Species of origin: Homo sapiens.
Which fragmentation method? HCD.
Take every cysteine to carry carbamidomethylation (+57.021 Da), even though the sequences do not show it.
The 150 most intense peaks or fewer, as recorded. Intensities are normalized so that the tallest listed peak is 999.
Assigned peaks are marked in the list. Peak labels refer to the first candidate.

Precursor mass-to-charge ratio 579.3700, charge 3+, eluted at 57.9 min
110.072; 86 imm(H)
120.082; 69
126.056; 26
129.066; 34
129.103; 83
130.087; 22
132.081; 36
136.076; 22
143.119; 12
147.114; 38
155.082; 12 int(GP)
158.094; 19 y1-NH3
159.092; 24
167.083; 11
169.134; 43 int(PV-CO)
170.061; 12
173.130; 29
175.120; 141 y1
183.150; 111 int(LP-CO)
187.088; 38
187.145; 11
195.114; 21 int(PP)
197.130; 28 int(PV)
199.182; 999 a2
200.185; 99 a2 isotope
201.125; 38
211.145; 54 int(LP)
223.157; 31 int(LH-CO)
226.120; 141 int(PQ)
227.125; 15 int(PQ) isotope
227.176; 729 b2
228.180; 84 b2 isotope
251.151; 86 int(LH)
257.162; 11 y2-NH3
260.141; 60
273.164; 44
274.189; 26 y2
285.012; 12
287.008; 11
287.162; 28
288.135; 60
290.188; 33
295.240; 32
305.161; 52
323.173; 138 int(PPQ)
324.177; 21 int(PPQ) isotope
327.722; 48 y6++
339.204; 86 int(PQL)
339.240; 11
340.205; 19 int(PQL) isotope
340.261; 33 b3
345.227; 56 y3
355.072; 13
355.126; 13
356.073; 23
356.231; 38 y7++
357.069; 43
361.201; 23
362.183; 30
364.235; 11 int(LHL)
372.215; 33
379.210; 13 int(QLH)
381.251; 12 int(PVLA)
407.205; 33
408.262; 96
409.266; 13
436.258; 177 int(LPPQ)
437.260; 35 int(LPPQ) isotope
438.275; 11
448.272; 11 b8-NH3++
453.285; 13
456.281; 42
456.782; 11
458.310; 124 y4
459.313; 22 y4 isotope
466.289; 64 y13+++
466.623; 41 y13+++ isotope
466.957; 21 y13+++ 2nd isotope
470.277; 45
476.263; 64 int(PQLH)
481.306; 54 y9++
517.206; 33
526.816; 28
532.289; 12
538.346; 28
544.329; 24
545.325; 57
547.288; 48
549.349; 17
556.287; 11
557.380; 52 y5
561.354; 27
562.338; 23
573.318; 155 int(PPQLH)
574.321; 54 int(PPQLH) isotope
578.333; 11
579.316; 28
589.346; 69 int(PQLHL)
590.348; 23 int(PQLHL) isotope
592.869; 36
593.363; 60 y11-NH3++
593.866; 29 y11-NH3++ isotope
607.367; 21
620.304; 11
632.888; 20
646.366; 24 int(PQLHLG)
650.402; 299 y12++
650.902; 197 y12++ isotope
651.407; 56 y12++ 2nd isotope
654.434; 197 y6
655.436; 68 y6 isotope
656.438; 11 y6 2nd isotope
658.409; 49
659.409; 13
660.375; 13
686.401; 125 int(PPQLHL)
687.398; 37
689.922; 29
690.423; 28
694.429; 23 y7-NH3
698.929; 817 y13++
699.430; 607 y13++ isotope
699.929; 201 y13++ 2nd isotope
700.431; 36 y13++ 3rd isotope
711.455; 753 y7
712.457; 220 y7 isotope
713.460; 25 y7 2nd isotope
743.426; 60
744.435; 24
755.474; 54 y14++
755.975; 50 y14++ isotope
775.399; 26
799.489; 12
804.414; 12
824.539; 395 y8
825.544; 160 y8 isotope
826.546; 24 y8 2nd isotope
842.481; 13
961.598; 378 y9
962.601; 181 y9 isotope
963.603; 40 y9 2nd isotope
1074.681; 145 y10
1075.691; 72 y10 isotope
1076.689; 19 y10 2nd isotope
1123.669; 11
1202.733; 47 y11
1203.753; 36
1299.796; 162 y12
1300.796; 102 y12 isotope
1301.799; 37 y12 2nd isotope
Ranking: {"LLLPPQLHLGPVLAVR": "99%"}
PTMs: none
Calculated mass: 1735.0872 Da
Mass error: +0.5 ppm
Share of listed intensity explained: 82%
Protein: Podocan (PODN, Q7Z5L7)
Position in protein: 11-26
Taxon: Homo sapiens
Order not shown by the fragments: none